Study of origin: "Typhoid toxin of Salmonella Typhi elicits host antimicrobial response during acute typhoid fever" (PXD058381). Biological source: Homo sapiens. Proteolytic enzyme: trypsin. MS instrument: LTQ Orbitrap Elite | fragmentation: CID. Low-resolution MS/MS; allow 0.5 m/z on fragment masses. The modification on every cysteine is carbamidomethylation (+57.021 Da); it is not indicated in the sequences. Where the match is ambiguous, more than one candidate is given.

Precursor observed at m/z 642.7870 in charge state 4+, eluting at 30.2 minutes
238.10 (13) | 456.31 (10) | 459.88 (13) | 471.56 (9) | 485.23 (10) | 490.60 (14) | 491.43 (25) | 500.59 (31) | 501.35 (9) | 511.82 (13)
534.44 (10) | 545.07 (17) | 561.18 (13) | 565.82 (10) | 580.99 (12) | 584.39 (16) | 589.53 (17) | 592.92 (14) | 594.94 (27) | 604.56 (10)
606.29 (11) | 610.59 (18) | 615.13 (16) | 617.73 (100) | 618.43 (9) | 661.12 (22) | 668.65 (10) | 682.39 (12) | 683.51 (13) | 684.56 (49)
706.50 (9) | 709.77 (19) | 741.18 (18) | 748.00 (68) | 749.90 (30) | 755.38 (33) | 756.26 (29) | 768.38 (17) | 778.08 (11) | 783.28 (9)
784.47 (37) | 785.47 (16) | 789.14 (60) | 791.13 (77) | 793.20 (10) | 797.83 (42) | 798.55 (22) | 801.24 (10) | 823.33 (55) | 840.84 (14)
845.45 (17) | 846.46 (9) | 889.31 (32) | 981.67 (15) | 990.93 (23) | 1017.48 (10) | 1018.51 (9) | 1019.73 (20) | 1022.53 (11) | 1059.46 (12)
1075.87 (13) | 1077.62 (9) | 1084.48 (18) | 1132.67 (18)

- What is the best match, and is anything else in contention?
  - TPENFPCKNLDENYCRNPDGK (98%)

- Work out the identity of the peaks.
  684.56	y(11)(2+)
741.18	y(12)(2+) +L
797.83	y(13)(2+) +N
990.93	y(16)(2+) +PCK
748.00	y(18)(3+) +NF
791.13	y(19)(3+) +E
823.33	y(20)(3+) +P
789.14	b(19)(3+) or y(13)-H2O(2+)

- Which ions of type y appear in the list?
  y11, y12, y13, y16, y18, y19 and y20.

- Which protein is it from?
  Plasminogen (PLG, P00747), residues 310 to 330.